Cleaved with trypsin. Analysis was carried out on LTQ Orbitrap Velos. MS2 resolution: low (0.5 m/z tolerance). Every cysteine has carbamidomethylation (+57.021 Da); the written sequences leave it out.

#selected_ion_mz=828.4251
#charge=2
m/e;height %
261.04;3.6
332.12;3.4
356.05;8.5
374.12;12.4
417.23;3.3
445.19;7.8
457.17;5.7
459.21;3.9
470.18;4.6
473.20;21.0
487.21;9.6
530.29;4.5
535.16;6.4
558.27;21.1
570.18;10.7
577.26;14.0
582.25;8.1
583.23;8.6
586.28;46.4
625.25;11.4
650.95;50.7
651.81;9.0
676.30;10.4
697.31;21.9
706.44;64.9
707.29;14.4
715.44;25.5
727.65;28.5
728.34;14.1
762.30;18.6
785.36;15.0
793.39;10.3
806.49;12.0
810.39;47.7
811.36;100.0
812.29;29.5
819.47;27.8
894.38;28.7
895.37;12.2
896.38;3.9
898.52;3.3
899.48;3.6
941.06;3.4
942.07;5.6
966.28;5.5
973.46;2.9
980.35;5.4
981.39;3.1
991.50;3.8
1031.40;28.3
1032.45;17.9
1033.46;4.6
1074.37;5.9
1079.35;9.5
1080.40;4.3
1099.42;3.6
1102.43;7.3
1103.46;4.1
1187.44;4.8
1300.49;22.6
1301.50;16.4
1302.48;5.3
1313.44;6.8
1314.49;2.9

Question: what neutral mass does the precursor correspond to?
Applying (m/z − 1.00728) × 2 yields 1654.836 Da.

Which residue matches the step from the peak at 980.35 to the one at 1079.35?
The residue mass of valine (V) is 99.07, which matches the gap of 99.00.

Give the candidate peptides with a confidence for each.
PEEPTAHAFVSTLTR, probability 99%

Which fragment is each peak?
  356.05 b3
  473.20 y4-NH3
  577.26 y5
  625.25 b6
  650.95 y12²⁺
  676.30 y6
  706.44 y13-H2O²⁺
  715.44 y13²⁺
  762.30 b7
  819.47 precursor-H2O²⁺
  894.38 y8
  895.37 y8 isotope
  980.35 b9
  981.39 b9 isotope
  1031.40 y9
  1032.45 y9 isotope
  1079.35 b10
  1080.40 b10 isotope
  1102.43 y10
  1103.46 y10 isotope
  1300.49 y12
  1301.50 y12 isotope

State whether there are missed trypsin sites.
None present.